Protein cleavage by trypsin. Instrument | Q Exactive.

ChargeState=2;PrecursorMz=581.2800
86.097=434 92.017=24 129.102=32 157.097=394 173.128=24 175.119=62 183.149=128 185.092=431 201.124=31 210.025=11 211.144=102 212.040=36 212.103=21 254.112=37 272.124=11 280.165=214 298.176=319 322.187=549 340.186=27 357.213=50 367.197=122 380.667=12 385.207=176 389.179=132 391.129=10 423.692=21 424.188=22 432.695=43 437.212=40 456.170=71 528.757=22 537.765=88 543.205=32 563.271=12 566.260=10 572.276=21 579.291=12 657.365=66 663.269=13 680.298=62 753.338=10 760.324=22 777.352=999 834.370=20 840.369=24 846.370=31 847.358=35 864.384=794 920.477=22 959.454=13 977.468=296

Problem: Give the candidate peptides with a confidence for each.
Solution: {"SPLSPNEDFR": "99%"}

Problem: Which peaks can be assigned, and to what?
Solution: 175.119 = y1 +R, 322.187 = y2 +F, 437.212 = y3 +D, 566.260 = y4 +E, 680.298 = y5 +N, 777.352 = y6 +P, 389.179 = y6^2, 864.384 = y7 +S, 432.695 = y7^2, 977.468 = y8 +L, 537.765 = y9^2 +P, 185.092 = b2 +SP, 298.176 = b3 +L, 385.207 = b4 +S, 840.369 = b8, 663.269 = y5-17, 760.324 = y6-17, 380.667 = y6-17^2, 846.370 = y7-18, 847.358 = y7-17, 423.692 = y7-18^2, 959.454 = y8-18, 528.757 = y9-18^2, 280.165 = b3-18, 367.197 = b4-18, 157.097 = a2, 357.213 = a4, 572.276 = precursor-18^2, 173.128 = LS-28 internal, 183.149 = PL-28 internal, 201.124 = LS internal, 211.144 = PL internal, 212.103 = PN internal, 456.170 = PNED internal, 86.097 = imm. L/I

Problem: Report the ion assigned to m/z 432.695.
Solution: That's y7^2 at m/z 432.695, in other words the last 7 residues (SPNEDFR), charge 2+.